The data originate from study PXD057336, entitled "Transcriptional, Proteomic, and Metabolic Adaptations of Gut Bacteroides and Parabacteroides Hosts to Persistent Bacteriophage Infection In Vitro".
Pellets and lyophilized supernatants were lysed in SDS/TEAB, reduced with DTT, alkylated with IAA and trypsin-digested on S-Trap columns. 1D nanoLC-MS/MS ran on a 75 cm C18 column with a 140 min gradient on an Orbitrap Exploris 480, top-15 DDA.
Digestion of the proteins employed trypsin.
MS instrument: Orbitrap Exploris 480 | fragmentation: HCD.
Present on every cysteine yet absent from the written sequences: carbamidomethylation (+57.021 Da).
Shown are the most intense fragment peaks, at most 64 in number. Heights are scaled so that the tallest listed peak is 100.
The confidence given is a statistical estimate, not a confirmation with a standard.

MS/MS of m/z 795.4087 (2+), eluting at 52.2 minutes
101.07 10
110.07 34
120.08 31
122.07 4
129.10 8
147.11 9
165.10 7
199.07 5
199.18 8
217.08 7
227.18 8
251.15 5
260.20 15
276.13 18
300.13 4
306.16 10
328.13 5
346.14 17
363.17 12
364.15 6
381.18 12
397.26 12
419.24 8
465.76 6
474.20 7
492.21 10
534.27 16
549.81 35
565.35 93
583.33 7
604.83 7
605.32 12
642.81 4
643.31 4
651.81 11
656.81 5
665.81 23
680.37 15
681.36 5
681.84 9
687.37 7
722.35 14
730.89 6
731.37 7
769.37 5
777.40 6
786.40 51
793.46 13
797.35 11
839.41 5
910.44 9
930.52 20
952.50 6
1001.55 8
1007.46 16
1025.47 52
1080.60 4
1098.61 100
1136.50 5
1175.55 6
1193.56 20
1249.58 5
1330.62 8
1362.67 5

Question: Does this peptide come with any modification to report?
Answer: No modifications to list.

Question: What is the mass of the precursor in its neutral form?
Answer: Result 1588.803 Da; calc: (m/z − 1.00728) × 2.

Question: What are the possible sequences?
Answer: ESFQPAHIDPAHLK (high)

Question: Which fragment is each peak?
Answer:
Q immonium: 101.07
H immonium: 110.07
F immonium: 120.08
y1-H2O: 129.10
y1: 147.11
b2-H2O: 199.07
b2: 217.08
int. HI: 251.15
y2: 260.20
int. FQ: 276.13
int. PAH: 306.16
b3-H2O: 346.14
int. SFQ: 363.17
b3: 364.15
y3: 397.26
int. PAHI: 419.24
y8++: 465.76
b4-H2O: 474.20
b4: 492.21
int. PAHID: 534.27
y10++: 549.81
y5: 565.35
y11-H2O++: 604.83
y11-NH3++: 605.32
b12-H2O++: 656.81
b12++: 665.81
y6: 680.37
y12++: 687.37
b13++: 722.35
y13++: 730.89
a7: 769.37
parent-H2O++: 786.40
y7: 793.46
b7: 797.35
b8: 910.44
y8: 930.52
y9: 1001.55
b9-H2O: 1007.46
b9: 1025.47
y10-H2O: 1080.60
y10: 1098.61
b11-H2O: 1175.55
b11: 1193.56
b12: 1330.62

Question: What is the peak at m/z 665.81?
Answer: The ion b12++ gives the peak at m/z 665.81; it corresponds to the first 12 residues (ESFQPAHIDPAH), charge 2+.

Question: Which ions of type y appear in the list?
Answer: y1, y2, y3, y5, y6, y7, y8, y9, y10, y12 and y13.

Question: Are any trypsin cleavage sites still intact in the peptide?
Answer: Missed sites: 0.